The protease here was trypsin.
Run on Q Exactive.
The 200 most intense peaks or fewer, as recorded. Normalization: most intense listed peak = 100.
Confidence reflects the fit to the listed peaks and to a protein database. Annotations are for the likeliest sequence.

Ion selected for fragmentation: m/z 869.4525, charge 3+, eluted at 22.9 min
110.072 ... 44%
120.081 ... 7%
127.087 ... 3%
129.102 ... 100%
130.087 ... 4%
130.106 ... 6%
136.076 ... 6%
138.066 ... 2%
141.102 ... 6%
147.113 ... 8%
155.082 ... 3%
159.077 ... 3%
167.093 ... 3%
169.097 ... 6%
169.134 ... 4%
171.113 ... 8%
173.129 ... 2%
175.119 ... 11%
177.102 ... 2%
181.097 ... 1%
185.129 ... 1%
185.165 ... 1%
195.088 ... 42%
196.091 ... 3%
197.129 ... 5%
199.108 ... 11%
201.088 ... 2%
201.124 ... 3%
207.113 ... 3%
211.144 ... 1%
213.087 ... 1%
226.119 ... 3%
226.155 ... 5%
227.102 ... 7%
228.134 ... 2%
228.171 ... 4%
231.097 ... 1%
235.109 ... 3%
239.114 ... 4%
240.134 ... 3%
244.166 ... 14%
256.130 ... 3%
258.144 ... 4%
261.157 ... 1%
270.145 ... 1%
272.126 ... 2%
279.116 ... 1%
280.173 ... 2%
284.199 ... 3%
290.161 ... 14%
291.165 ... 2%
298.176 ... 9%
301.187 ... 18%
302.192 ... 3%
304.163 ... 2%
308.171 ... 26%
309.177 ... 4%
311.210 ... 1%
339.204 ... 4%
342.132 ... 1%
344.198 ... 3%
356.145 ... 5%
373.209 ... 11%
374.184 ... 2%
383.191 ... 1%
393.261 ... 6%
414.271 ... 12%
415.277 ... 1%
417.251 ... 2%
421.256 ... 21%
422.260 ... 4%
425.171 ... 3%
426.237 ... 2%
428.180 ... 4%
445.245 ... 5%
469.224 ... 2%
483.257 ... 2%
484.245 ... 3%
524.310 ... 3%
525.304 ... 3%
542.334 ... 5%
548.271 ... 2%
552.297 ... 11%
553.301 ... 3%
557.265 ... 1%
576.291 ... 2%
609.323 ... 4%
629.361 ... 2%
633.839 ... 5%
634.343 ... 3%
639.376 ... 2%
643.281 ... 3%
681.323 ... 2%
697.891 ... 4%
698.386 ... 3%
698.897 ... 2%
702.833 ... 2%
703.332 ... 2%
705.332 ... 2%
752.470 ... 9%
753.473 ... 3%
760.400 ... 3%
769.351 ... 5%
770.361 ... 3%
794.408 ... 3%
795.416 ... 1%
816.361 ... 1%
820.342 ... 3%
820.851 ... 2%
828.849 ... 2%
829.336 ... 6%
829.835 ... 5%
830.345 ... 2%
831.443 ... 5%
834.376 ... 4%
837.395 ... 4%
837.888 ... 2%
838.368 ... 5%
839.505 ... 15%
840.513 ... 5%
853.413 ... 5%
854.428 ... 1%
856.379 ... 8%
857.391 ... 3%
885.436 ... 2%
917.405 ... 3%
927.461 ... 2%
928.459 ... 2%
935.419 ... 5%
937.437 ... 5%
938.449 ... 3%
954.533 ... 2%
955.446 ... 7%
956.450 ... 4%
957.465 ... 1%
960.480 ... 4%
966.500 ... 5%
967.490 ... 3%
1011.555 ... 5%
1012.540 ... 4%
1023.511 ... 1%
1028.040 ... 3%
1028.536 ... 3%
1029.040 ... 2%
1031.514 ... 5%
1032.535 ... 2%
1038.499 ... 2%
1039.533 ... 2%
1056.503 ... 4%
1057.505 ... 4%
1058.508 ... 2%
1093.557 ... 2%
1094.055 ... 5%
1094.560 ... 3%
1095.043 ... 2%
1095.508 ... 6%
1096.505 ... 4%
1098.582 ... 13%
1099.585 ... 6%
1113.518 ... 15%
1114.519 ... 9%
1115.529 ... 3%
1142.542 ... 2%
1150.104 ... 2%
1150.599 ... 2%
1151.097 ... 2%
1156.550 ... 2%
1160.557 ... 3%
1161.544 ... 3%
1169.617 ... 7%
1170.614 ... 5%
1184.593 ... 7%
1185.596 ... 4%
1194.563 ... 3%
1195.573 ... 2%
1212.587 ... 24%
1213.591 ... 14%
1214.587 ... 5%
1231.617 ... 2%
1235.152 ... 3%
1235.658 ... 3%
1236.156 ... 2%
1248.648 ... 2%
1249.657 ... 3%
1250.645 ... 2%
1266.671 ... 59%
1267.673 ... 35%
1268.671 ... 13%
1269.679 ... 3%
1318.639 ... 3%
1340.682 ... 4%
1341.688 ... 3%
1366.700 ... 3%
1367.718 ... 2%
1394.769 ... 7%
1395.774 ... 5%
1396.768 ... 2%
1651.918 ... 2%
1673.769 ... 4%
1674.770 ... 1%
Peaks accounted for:
imm. H	110.072
internal-GP-CO	127.087
y1-H2O	129.102
y1-NH3	130.087
y1-H2O+i	130.106
internal-PA-CO	141.102
y1	147.113
internal-GP	155.082
internal-TG	159.077
a2	167.093
internal-PA	169.097
internal-GL	171.113
internal-VT-CO	173.129
b2	195.088
b2+i	196.091
internal-VT	201.124
internal-PL	211.144
y2-H2O	226.155
internal-VK	228.171
internal-VTG-H2O	240.134
y2	244.166
internal-PAS	256.130
internal-VTG	258.144
a3	280.173
internal-GLI	284.199
b3-H2O	290.161
b3-H2O+i	291.165
internal-SPL	298.176
y3	301.187
y3+i	302.192
b3	308.171
b3+i	309.177
internal-PLQ	339.204
a4	393.261
y4	414.271
y4+i	415.277
b4	421.256
b4+i	422.260
internal-SPLQ	426.237
internal-PASGD	428.180
b9-H2O(2+)	469.224
y5-NH3	525.304
y5	542.334
b5	552.297
b5+i	553.301
b11(2+)	557.265
b6	609.323
y13(2+)	633.839
y13(2+)+i	634.343
y14(2+)	697.891
y7	752.470
y7+i	753.473
b7	769.351
b7+i	770.361
b8-H2O	838.368
y8	839.505
y8+i	840.513
b8	856.379
a9	927.461
a9+i	928.459
b9-H2O	937.437
y9	954.533
b9	955.446
b9+i	956.450
y10	1011.555
y21(2+)	1028.040
y21(2+)+i	1028.536
y21(2+)+2i	1029.040
b10-H2O	1038.499
b10	1056.503
b10+i	1057.505
b10+2i	1058.508
y22(2+)	1093.557
y22(2+)+i	1094.055
y22(2+)+2i	1094.560
b11-H2O	1095.508
b11-H2O+i	1096.505
y11	1098.582
y11+i	1099.585
b11	1113.518
b11+i	1114.519
b11+2i	1115.529
y23(2+)	1150.104
y23(2+)+i	1150.599
y23(2+)+2i	1151.097
y12	1169.617
y12+i	1170.614
a12	1184.593
a12+i	1185.596
b12	1212.587
b12+i	1213.591
b12+2i	1214.587
y25(2+)	1235.152
y25(2+)+i	1235.658
y25(2+)+2i	1236.156
y13-H2O	1248.648
y13-NH3	1249.657
y13	1266.671
y13+i	1267.673
y13+2i	1268.671
y13+3i	1269.679
b13	1340.682
b13+i	1341.688
y14	1394.769
y14+i	1395.774
y14+2i	1396.768
y17	1651.918
Assignment: HGLIMGC(cam)SVTGVKPASGDSPLQLGPK
Chance of being right: 99%
Other contenders: -
Theoretical neutral mass: 2605.3356 Da; Explained intensity: 75%; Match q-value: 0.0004; Measured neutral mass: 2605.336 Da